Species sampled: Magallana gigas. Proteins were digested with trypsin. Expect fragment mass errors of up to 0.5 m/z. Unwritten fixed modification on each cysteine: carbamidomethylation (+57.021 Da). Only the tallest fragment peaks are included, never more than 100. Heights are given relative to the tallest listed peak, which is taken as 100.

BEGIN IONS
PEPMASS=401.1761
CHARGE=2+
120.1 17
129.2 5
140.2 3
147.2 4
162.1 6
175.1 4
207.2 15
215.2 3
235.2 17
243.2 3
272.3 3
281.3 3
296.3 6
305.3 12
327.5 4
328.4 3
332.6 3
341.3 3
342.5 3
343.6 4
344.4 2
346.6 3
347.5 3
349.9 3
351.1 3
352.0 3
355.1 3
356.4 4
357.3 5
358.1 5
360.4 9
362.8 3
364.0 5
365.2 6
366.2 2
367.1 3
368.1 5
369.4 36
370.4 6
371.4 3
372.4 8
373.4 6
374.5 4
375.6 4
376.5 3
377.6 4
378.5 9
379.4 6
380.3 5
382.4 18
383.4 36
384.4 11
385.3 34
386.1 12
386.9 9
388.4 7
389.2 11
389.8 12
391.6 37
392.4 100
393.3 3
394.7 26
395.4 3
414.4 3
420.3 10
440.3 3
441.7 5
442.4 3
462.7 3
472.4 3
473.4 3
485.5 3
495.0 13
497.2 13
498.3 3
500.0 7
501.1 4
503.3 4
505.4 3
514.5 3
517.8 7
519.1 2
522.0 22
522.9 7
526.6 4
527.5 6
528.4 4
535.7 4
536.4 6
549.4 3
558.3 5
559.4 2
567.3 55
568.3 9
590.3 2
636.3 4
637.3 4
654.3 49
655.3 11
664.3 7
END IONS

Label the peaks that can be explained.
147.2 y1 +K | 305.3 y3 +GT | 420.3 y4 +D | 567.3 y5 +M[Oxidation] | 654.3 y6 +S | 235.2 b2 +FS | 497.2 b4 +M[Oxidation]D | 207.2 a2 | 392.4 parent-H2O^2 | 498.3 b4 13C | 568.3 y5 13C

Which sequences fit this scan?
FSM[Oxidation]DGTK
Match probability: 95%